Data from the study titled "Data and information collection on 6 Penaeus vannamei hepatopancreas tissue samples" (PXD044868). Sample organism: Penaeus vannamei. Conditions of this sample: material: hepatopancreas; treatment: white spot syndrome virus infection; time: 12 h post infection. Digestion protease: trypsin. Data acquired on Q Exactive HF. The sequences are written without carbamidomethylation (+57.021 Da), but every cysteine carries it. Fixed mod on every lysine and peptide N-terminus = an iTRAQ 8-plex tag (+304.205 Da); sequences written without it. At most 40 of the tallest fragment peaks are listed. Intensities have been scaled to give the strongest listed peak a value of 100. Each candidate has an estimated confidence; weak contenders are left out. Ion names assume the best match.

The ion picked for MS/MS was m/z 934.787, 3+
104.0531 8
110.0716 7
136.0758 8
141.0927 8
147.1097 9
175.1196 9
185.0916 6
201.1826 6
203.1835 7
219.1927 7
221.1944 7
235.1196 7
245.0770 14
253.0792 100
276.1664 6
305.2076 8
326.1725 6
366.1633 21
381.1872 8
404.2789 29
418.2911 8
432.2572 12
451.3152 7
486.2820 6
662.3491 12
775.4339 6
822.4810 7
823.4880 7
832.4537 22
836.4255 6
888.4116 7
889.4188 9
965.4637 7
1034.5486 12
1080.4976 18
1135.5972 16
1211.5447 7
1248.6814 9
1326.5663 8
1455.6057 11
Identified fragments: 104.0531 -> imm. M; 175.1196 -> y(1); 245.0770 -> int(DE); 276.1664 -> y(2); 404.2789 -> b(1); 432.2572 -> y(4); 662.3491 -> y(6); 775.4339 -> y(7); 832.4537 -> y(8); 836.4255 -> b(5); 965.4637 -> b(6); 1034.5486 -> y(10); 1080.4976 -> b(7); 1135.5972 -> y(11); 1211.5447 -> b(8); 1248.6814 -> y(12); 1326.5663 -> b(9); 1455.6057 -> b(10)
Candidates:
- VTTDDEDMDEVLTTTGLTEGVTR (almost certain, 99%)
PTMs: only the fixed ones
Matched intensity: 44%
Organism: Penaeus vannamei